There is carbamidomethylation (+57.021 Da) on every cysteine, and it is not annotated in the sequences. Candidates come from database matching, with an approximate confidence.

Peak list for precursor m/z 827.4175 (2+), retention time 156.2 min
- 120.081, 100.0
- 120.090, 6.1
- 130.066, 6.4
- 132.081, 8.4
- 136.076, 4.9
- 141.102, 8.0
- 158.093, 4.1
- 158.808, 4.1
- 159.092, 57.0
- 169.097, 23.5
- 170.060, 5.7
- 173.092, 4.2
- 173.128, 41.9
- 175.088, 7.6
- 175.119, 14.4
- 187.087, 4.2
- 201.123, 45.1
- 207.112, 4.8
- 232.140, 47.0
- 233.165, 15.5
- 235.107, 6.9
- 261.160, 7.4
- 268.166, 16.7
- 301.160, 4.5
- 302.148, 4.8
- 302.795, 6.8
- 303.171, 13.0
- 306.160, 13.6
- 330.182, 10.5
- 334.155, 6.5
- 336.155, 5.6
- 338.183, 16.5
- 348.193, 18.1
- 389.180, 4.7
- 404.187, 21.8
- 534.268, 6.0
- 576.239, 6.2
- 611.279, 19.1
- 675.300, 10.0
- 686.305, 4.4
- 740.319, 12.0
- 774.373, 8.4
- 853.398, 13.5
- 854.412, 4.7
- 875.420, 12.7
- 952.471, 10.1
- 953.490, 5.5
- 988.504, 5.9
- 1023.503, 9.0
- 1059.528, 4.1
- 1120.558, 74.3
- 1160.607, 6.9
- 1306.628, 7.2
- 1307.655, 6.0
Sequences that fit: {"SLFWPAVLEGSEYR": "99%"}
Modifications: none | Molecular formula: C78H112N18O22 | Calculated monoisotopic mass: 1652.8199 Da | Error: +0.4 ppm | Backbone bonds with an ion: 10 of 13 | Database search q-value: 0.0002 | Source protein: Methionine--tRNA ligase (metG, B4ESY6) | Protein positions: 302-315 | Protein's organism: Proteus mirabilis | Measured neutral mass: 1652.820 Da | Termini: one end was not made by the enzyme | Stretches of unproven order: S1-L2, G10-E12
Peak annotations: 120.081 -> immonium F; 1120.558 -> y10; 159.092 -> immonium W; 201.123 -> b2; 173.128 -> a2; 169.097 -> internal PA; 611.279 -> y5; 348.193 -> b3; 268.166 -> internal PAV; 338.183 -> y2; 233.165 -> internal LF-28; 175.119 -> y1; 306.160 -> internal FW-28; 853.398 -> y7; 740.319 -> y6; 330.182 -> b3-18; 952.471 -> y8; 1023.503 -> y9; 141.102 -> internal PA-28; 261.160 -> internal LF; 1306.628 -> y11; 334.155 -> internal FW; 534.268 -> b4; 136.076 -> immonium Y; 158.093 -> y1-17

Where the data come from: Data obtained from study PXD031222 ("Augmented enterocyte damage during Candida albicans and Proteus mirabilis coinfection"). Organisms in this study: Candida albicans and Proteus mirabilis HI4320. Sample conditions: strain: HI4320; medium: KBM cell culture medium; treatment: none (unconditioned medium); time: 5 h. Digestion of the proteins employed trypsin. Analysis was carried out on Q Exactive HF.